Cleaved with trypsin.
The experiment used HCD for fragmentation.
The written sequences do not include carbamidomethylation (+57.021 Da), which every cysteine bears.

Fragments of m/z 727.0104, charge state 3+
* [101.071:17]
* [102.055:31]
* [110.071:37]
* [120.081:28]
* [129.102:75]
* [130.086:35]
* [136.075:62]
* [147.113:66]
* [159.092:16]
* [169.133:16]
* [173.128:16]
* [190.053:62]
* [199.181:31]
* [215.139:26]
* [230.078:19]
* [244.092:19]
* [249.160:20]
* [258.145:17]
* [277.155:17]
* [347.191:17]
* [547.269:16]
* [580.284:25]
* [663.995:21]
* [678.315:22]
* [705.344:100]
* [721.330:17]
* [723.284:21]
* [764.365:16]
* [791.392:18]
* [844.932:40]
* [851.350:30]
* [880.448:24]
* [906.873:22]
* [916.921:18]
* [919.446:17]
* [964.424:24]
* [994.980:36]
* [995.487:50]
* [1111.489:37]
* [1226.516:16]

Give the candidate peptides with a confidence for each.
[Carbamyl]-M[Oxidation]DNAGKEREAVQLMAEAEK - high, 90%

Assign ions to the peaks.
147.113 is y1, 347.191 is y3, 547.269 is y5, 678.315 is y6, 791.392 is y7, 919.446 is y8, 844.932 is y15(2+), 880.448 is y16(2+), 994.980 is y18(2+), 916.921 is b16(2+), 129.102 is y1-H2O, 130.086 is y1-NH3, 258.145 is y2-H2O, 721.330 is p-NH3(3+), 101.071 is imm. Q, 102.055 is imm. E, 995.487 is y18(2+)+i

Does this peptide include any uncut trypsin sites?
Number missed: 2, directly after K6 and R8.

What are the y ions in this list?
y1, y3, y5, y6, y7, y8, y15, y16 and y18.

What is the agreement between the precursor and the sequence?
Using the theoretical m/z of 727.0088, one obtains an error of +2.2 ppm.